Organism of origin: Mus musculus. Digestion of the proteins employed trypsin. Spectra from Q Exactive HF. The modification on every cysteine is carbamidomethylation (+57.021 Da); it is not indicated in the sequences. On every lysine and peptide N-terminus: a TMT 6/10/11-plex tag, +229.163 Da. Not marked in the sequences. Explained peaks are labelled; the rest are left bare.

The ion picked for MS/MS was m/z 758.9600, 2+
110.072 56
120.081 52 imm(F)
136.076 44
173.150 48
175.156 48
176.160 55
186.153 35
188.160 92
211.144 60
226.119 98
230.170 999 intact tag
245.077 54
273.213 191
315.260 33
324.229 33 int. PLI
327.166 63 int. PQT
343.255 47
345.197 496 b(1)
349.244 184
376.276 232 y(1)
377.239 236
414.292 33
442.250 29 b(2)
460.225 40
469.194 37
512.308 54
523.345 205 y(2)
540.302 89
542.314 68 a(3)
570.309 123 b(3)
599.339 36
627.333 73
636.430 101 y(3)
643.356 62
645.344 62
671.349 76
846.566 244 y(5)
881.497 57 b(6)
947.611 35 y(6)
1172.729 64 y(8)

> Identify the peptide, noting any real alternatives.
1) DPQTPLIFK (0.99)

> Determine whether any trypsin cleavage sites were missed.
Missed sites: 0.

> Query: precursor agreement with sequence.
The m/z should be 758.9606 in theory, so the error is -0.8 ppm.

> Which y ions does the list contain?
y1, y2, y3, y5, y6 and y8.

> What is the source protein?
Presequence protease, mitochondrial (Pitrm1, Q8K411), residues 191 to 199.